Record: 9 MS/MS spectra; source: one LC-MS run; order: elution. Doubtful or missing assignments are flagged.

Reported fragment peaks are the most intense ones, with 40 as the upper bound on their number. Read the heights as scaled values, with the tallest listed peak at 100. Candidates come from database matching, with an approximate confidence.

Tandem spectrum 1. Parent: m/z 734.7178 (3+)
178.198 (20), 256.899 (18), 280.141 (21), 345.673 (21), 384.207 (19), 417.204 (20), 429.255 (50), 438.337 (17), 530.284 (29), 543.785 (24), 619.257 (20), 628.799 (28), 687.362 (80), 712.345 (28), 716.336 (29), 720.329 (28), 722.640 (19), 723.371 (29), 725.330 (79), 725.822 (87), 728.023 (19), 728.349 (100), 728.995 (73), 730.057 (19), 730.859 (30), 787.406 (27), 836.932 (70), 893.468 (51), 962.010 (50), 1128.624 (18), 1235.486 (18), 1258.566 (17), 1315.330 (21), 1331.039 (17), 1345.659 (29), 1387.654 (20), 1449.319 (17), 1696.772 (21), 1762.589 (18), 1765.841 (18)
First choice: AAHHLVLTASDGGDPVRTGTAR
Estimated confidence: 90%
Molecular formula: C92H152N32O31; Intensity explained: 36%
Identified fragments:
178.198 20 n/a
256.899 18 n/a
280.141 21 b3
345.673 21 n/a
384.207 19 n/a
417.204 20 b4
429.255 50 y8++
438.337 17 n/a
530.284 29 b5
543.785 24 y11++
619.257 20 n/a
628.799 28 n/a
687.362 80 y20+++
712.345 28 n/a
716.336 29 n/a
720.329 28 n/a
722.640 19 n/a
723.371 29 n/a
725.330 79 n/a
725.822 87 n/a
728.023 19 n/a
728.349 100 n/a
728.995 73 n/a
730.057 19 n/a
730.859 30 y15++
787.406 27 y16++
836.932 70 y17++
893.468 51 y18++
962.010 50 y19++
1128.624 18 n/a
1235.486 18 n/a
1258.566 17 n/a
1315.330 21 n/a
1331.039 17 n/a
1345.659 29 b14
1387.654 20 n/a
1449.319 17 n/a
1696.772 21 n/a
1762.589 18 n/a
1765.841 18 n/a

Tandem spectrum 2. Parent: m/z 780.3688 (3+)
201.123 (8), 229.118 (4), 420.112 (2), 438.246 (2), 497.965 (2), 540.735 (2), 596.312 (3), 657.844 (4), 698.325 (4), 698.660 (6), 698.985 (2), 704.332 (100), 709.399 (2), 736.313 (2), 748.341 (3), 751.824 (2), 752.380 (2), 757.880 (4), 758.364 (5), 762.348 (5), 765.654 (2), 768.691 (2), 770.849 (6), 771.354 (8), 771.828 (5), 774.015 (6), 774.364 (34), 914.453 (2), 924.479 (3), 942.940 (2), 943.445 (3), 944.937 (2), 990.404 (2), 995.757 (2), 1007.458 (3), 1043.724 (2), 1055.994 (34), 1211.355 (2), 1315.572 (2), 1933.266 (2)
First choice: EVPEGNSKDLDAC(+57.02)SQLSAGPHK
Estimated confidence: 90%
Molecular formula: C96H155N29O37S; Intensity explained: 70%
Identified fragments:
201.123 8 a2
229.118 4 b2
420.112 2 n/a
438.246 2 y4
497.965 2 n/a
540.735 2 n/a
596.312 3 y6
657.844 4 n/a
698.325 4 n/a
698.660 6 n/a
698.985 2 n/a
704.332 100 y20+++
709.399 2 y7
736.313 2 n/a
748.341 3 n/a
751.824 2 b14++
752.380 2 n/a
757.880 4 n/a
758.364 5 n/a
762.348 5 n/a
765.654 2 n/a
768.691 2 n/a
770.849 6 n/a
771.354 8 n/a
771.828 5 n/a
774.015 6 n/a
774.364 34 precursor-H2O+++
914.453 2 n/a
924.479 3 y9
942.940 2 y18++
943.445 3 y18++ M+1
944.937 2 n/a
990.404 2 n/a
995.757 2 n/a
1007.458 3 y19++
1043.724 2 n/a
1055.994 34 y20++
1211.355 2 n/a
1315.572 2 n/a
1933.266 2 n/a

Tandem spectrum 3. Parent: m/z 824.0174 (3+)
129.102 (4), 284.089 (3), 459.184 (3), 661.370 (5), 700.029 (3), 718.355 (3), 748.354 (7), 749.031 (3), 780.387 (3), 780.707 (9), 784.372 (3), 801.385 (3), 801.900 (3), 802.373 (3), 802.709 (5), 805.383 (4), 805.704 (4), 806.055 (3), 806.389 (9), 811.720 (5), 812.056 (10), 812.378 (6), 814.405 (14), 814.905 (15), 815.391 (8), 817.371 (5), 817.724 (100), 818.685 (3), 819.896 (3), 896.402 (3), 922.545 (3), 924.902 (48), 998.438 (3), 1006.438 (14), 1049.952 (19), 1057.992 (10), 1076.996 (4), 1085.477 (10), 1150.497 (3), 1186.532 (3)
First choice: GNEASYPAEMC(+57.02)SHFDNDEIKR
Estimated confidence: 60%
Next best: anything else 40%
Identified fragments:
129.102 4 n/a
284.089 3 b3-NH3
459.184 3 b5
661.370 5 n/a
700.029 3 n/a
718.355 3 n/a
748.354 7 n/a
749.031 3 n/a
780.387 3 n/a
780.707 9 n/a
784.372 3 n/a
801.385 3 n/a
801.900 3 n/a
802.373 3 n/a
802.709 5 n/a
805.383 4 n/a
805.704 4 n/a
806.055 3 n/a
806.389 9 n/a
811.720 5 n/a
812.056 10 n/a
812.378 6 n/a
814.405 14 n/a
814.905 15 n/a
815.391 8 n/a
817.371 5 n/a
817.724 100 n/a
818.685 3 n/a
819.896 3 n/a
896.402 3 n/a
922.545 3 n/a
924.902 48 y15++
998.438 3 n/a
1006.438 14 y16++
1049.952 19 y17++
1057.992 10 n/a
1076.996 4 n/a
1085.477 10 y18++
1150.497 3 n/a
1186.532 3 n/a

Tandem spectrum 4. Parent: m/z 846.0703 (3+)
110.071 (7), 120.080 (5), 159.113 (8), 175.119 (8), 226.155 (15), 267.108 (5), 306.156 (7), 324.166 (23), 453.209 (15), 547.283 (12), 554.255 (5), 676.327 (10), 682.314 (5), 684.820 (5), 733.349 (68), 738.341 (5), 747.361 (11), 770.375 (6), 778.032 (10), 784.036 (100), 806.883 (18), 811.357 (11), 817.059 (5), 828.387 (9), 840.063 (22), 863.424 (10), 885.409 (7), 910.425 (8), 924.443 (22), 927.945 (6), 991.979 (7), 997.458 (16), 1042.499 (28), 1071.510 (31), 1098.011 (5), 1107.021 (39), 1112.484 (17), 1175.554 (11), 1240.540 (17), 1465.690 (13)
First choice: SVHETQELFPKQDSYAEGVTDR
Estimated confidence: 99%
Molecular formula: C109H166N30O40; Intensity explained: 95%
Identified fragments:
110.071 7 imm. H
120.080 5 imm. F
159.113 8 a2
175.119 8 y1
226.155 15 int. PK
267.108 5 int. HE
306.156 7 b3-H2O
324.166 23 b3
453.209 15 b4
547.283 12 y5
554.255 5 b5
676.327 10 y6
682.314 5 b6
684.820 5 y12++
733.349 68 y13++
738.341 5 n/a
747.361 11 y7
770.375 6 b13++
778.032 10 n/a
784.036 100 y20+++
806.883 18 y14++
811.357 11 b7
817.059 5 y21+++
828.387 9 n/a
840.063 22 precursor-H2O+++
863.424 10 y15++
885.409 7 n/a
910.425 8 y8
924.443 22 b8
927.945 6 y16++
991.979 7 y17++
997.458 16 y9
1042.499 28 y18++
1071.510 31 b9
1098.011 5 y19-H2O++
1107.021 39 y19++
1112.484 17 y10
1175.554 11 y20++
1240.540 17 y11
1465.690 13 y13

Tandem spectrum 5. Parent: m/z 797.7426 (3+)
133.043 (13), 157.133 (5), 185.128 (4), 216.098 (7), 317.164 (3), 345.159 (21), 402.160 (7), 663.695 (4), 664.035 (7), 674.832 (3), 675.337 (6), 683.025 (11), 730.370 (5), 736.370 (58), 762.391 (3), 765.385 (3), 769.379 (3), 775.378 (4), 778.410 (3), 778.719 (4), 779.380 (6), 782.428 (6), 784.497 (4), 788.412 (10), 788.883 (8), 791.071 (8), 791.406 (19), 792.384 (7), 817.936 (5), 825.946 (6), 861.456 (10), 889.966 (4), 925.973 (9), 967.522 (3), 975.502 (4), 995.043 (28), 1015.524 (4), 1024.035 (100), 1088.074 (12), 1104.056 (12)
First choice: ALC(+57.02)PVESATRSC(+57.02)FQGVLSPAIK
Estimated confidence: 90%
Molecular formula: C103H171N29O32S2; Intensity explained: 61%
Identified fragments:
133.043 13 imm. C(cam)
157.133 5 a2
185.128 4 b2
216.098 7 n/a
317.164 3 a3
345.159 21 b3
402.160 7 n/a
663.695 4 n/a
664.035 7 n/a
674.832 3 n/a
675.337 6 n/a
683.025 11 y19+++
730.370 5 n/a
736.370 58 y20+++
762.391 3 n/a
765.385 3 n/a
769.379 3 n/a
775.378 4 n/a
778.410 3 n/a
778.719 4 n/a
779.380 6 n/a
782.428 6 y14++
784.497 4 y8
788.412 10 n/a
788.883 8 n/a
791.071 8 n/a
791.406 19 n/a
792.384 7 n/a
817.936 5 y15++
825.946 6 n/a
861.456 10 y16++
889.966 4 n/a
925.973 9 y17++
967.522 3 n/a
975.502 4 y18++
995.043 28 n/a
1015.524 4 y19-NH3++
1024.035 100 y19++
1088.074 12 n/a
1104.056 12 y20++

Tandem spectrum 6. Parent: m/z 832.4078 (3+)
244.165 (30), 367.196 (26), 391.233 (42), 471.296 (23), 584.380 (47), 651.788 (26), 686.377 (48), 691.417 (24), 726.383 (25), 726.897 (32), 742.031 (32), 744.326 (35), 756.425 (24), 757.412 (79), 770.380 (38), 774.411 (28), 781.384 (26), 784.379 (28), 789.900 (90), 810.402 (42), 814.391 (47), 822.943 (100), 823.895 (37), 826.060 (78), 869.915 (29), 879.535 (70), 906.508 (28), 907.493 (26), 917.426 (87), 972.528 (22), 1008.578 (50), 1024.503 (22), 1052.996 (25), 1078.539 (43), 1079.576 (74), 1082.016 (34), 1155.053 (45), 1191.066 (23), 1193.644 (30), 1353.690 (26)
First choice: GNSTARVAC(+57.02)PQC(+57.02)NAEYLIVFPK
Estimated confidence: 90%
Molecular formula: C108H171N31O33S2; Intensity explained: 36%
Identified fragments:
244.165 30 y2
367.196 26 n/a
391.233 42 y3
471.296 23 n/a
584.380 47 n/a
651.788 26 b12++
686.377 48 n/a
691.417 24 n/a
726.383 25 n/a
726.897 32 n/a
742.031 32 n/a
744.326 35 b14++
756.425 24 n/a
757.412 79 n/a
770.380 38 n/a
774.411 28 n/a
781.384 26 y13-NH3++
784.379 28 n/a
789.900 90 y13++
810.402 42 n/a
814.391 47 n/a
822.943 100 n/a
823.895 37 n/a
826.060 78 n/a
869.915 29 y14++
879.535 70 y7
906.508 28 n/a
907.493 26 n/a
917.426 87 b9
972.528 22 n/a
1008.578 50 y8
1024.503 22 y17-NH3++
1052.996 25 b19++
1078.539 43 n/a
1079.576 74 n/a
1082.016 34 n/a
1155.053 45 n/a
1191.066 23 n/a
1193.644 30 y10
1353.690 26 y11

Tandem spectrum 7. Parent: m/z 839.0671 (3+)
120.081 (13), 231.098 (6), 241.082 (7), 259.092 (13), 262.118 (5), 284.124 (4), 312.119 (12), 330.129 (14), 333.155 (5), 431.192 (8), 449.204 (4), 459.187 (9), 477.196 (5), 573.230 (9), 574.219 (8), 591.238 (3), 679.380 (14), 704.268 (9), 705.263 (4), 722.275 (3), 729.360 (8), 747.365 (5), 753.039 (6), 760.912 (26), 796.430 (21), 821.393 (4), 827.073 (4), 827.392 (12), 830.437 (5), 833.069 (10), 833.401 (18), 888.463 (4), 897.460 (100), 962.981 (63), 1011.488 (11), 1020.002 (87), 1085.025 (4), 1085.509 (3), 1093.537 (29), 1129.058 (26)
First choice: EEAFNMDSAYSEQAAVLLQRSR
Estimated confidence: 90%
Molecular formula: C106H167N31O38S; Intensity explained: 92%
Identified fragments:
120.081 13 imm. F
231.098 6 a2
241.082 7 b2-H2O
259.092 13 b2
262.118 5 int. FN
284.124 4 n/a
312.119 12 b3-H2O
330.129 14 b3
333.155 5 int. AFN
431.192 8 n/a
449.204 4 a4
459.187 9 b4-H2O
477.196 5 b4
573.230 9 b5-H2O
574.219 8 b5-NH3
591.238 3 b5
679.380 14 y12++
704.268 9 b6-H2O
705.263 4 n/a
722.275 3 b6
729.360 8 y19+++
747.365 5 n/a
753.039 6 y20+++
760.912 26 y13++
796.430 21 y14++
821.393 4 n/a
827.073 4 n/a
827.392 12 n/a
830.437 5 n/a
833.069 10 precursor-H2O+++
833.401 18 precursor-H2O+++ M+1
888.463 4 y16-H2O++
897.460 100 y16++
962.981 63 y17++
1011.488 11 y18-NH3++
1020.002 87 y18++
1085.025 4 y19-NH3++
1085.509 3 n/a
1093.537 29 y19++
1129.058 26 y20++

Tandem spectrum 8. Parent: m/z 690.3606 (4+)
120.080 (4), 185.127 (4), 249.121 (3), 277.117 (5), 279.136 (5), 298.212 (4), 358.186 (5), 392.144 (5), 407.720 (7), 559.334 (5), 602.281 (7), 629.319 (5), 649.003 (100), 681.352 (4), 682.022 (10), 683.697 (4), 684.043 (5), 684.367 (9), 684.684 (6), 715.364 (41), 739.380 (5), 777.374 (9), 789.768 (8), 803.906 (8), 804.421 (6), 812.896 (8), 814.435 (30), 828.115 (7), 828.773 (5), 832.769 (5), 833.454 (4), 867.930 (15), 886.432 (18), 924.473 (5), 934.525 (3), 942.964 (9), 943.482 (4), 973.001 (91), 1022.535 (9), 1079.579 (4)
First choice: FEDPILVPLQEFAWHQYLQEKK
Estimated confidence: 90%
Molecular formula: C132H192N30O35; Intensity explained: 72%
Identified fragments:
120.080 4 imm. F
185.127 4 n/a
249.121 3 a2
277.117 5 b2
279.136 5 n/a
298.212 4 n/a
358.186 5 n/a
392.144 5 b3
407.720 7 n/a
559.334 5 n/a
602.281 7 b5
629.319 5 n/a
649.003 100 y15+++
681.352 4 n/a
682.022 10 y16+++
683.697 4 n/a
684.043 5 n/a
684.367 9 n/a
684.684 6 n/a
715.364 41 b6
739.380 5 y11++
777.374 9 n/a
789.768 8 y19+++
803.906 8 y12++
804.421 6 n/a
812.896 8 n/a
814.435 30 b7
828.115 7 y20+++
828.773 5 n/a
832.769 5 n/a
833.454 4 n/a
867.930 15 y13++
886.432 18 n/a
924.473 5 y14++
934.525 3 n/a
942.964 9 n/a
943.482 4 n/a
973.001 91 y15++
1022.535 9 y16++
1079.579 4 n/a

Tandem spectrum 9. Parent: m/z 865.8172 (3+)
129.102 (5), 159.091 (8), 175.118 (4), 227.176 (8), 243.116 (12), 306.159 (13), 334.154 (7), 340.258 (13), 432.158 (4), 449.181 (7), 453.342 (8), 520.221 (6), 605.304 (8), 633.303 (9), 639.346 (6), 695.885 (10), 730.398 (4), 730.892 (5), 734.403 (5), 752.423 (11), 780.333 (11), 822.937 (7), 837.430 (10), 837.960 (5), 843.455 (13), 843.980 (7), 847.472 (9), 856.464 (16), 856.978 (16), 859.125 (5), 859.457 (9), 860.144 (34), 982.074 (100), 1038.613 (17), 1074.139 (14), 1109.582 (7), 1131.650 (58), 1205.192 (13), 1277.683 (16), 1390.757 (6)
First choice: WFDALPNLEILMIGENPIIRIK
Estimated confidence: 60%
Next best: anything else 40%
Identified fragments:
129.102 5 y1-H2O
159.091 8 imm. W
175.118 4 n/a
227.176 8 int. IL
243.116 12 n/a
306.159 13 a2
334.154 7 b2
340.258 13 n/a
432.158 4 n/a
449.181 7 b3
453.342 8 n/a
520.221 6 b4
605.304 8 a5
633.303 9 b5
639.346 6 n/a
695.885 10 n/a
730.398 4 n/a
730.892 5 n/a
734.403 5 n/a
752.423 11 n/a
780.333 11 n/a
822.937 7 n/a
837.430 10 n/a
837.960 5 n/a
843.455 13 n/a
843.980 7 n/a
847.472 9 n/a
856.464 16 n/a
856.978 16 n/a
859.125 5 n/a
859.457 9 n/a
860.144 34 precursor-NH3+++
982.074 100 y17++
1038.613 17 y18++
1074.139 14 y19++
1109.582 7 n/a
1131.650 58 y20++
1205.192 13 y21++
1277.683 16 n/a
1390.757 6 n/a

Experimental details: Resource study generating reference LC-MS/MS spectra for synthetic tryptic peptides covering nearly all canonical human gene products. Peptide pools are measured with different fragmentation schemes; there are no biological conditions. Sample details: run type: standard. Fragmentation was carried out by HCD. Source: synthetic peptides.